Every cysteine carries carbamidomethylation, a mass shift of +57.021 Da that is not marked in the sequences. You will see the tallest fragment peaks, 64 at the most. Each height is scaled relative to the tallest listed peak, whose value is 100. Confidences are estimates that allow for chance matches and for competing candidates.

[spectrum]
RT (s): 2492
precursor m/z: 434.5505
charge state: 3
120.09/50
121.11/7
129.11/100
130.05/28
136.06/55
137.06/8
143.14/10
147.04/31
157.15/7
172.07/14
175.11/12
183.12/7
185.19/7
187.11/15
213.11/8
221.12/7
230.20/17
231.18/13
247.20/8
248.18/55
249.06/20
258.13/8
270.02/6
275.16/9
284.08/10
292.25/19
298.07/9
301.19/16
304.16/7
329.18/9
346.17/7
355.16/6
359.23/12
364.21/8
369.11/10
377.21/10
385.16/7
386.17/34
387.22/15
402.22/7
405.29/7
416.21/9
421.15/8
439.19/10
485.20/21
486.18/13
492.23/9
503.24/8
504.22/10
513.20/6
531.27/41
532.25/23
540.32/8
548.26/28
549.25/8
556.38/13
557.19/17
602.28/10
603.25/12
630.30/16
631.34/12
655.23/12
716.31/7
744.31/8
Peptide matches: {"YKFTDVNGETK": "confident"}
Formula: C58H88N14O20; Error: -0.2 ppm; Share of listed intensity explained: 43%; Protein match: DNA-binding protein StpA (stpA, P0ACG2); Organism: Escherichia coli
Annotated peaks: 120.09 imm. F | 129.11 y1-H2O | 136.06 imm. Y | 147.04 y1 | 230.20 y2-H2O | 248.18 y2 | 292.25 b2 | 359.23 y3-H2O | 377.21 y3 | 416.21 y4-H2O | 421.15 b3-H2O | 439.19 b3 | 540.32 b4 | 548.26 y5 | 549.25 y5 13C | 655.23 b5

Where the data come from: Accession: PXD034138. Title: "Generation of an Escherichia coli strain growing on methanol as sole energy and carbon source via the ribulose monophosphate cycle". The sample was sourced from Escherichia coli. Conditions of this sample: material: cells. For digestion, trypsin was used. Instrument: Orbitrap Fusion Lumos. Fragments were measured at unit resolution, so match them within 0.5 m/z.